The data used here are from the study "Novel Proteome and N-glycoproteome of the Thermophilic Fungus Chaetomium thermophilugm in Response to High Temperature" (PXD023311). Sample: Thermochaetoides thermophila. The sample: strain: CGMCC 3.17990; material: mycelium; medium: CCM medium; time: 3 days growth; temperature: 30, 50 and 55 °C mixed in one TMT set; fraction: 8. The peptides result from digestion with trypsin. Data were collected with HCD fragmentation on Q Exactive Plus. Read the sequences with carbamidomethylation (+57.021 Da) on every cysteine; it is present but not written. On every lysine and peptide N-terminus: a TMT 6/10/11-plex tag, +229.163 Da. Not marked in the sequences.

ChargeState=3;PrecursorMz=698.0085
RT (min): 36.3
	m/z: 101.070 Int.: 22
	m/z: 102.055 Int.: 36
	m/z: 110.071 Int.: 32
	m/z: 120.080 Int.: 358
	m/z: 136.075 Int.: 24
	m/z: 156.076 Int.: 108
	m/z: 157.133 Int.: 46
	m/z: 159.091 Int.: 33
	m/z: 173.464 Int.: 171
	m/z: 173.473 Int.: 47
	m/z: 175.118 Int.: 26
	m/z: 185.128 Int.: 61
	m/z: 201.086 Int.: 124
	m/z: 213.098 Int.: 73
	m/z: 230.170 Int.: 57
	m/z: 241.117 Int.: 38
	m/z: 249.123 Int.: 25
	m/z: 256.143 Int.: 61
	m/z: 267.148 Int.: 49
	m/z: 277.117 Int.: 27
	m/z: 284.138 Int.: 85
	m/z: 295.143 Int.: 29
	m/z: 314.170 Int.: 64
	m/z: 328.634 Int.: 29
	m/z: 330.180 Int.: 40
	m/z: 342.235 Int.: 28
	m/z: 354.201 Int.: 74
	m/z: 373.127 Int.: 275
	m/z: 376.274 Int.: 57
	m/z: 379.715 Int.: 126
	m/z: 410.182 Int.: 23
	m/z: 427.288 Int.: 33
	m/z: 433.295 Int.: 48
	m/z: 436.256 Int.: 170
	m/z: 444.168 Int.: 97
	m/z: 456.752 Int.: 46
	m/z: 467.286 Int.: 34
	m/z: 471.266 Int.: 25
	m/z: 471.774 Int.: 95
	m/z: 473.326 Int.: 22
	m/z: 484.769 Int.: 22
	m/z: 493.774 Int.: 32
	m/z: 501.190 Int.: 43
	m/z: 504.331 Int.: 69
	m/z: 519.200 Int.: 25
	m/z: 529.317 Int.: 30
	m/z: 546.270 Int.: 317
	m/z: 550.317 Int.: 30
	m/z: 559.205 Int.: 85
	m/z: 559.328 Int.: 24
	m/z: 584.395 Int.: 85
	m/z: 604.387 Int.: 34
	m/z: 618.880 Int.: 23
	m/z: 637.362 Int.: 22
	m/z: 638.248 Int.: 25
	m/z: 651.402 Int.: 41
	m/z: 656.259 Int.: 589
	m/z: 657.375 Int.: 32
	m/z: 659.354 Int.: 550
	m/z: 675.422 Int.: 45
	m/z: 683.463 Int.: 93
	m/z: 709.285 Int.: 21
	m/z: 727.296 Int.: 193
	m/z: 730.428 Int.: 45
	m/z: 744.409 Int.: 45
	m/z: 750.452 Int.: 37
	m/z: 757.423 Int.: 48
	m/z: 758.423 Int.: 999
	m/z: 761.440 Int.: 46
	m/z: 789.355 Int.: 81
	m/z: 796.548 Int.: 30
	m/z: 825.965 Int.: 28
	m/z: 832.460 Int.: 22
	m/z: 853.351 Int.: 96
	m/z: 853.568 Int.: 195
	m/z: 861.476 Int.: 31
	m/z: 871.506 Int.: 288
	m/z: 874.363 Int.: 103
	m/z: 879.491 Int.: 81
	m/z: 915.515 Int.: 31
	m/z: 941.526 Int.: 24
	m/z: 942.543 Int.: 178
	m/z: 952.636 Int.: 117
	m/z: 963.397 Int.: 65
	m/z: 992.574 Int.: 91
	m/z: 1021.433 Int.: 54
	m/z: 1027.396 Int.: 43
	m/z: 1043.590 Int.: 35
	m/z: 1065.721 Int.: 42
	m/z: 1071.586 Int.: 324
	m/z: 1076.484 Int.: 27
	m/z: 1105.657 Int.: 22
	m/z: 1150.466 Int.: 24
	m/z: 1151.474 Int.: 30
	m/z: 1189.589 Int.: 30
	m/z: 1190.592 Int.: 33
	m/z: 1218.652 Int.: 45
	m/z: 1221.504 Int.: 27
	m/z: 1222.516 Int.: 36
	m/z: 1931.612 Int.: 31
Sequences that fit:
  SNDLVLAEFFAPWCGH	secure
Modifications: only the fixed ones | Calculated monoisotopic mass: 2091.0087 Da | Explained intensity: 65% | Bond coverage: 13 of 15 | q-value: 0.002 | Protein's organism: Chaetomium thermophilum | Observed mass: 2091.004 Da | Order not shown by the fragments: S1-D3
Fragment annotation:
- 102.055: immonium E
- 110.071: immonium H
- 120.080: immonium F
- 156.076: y1
- 157.133: int. LA-CO
- 159.091: immonium W
- 185.128: int. LA
- 201.086: int. AE
- 213.098: y2
- 230.170: whole tag
- 249.123: int. EF-CO
- 256.143: int. PW-CO
- 267.148: int. FF-CO
- 277.117: int. EF
- 284.138: int. PW
- 295.143: int. FF
- 314.170: int. LAE
- 328.634: y5²⁺
- 373.127: y3
- 444.168: int. PWC
- 501.190: int. PWCG
- 546.270: b3
- 559.205: y4
- 656.259: y5
- 659.354: b4
- 727.296: y6
- 730.428: a5
- 758.423: b5
- 871.506: b6
- 874.363: y7
- 942.543: b7
- 1021.433: y8
- 1043.590: a8
- 1071.586: b8
- 1150.466: y9
- 1151.474: y9 13C
- 1218.652: b9
- 1221.504: y10
- 1222.516: y10 13C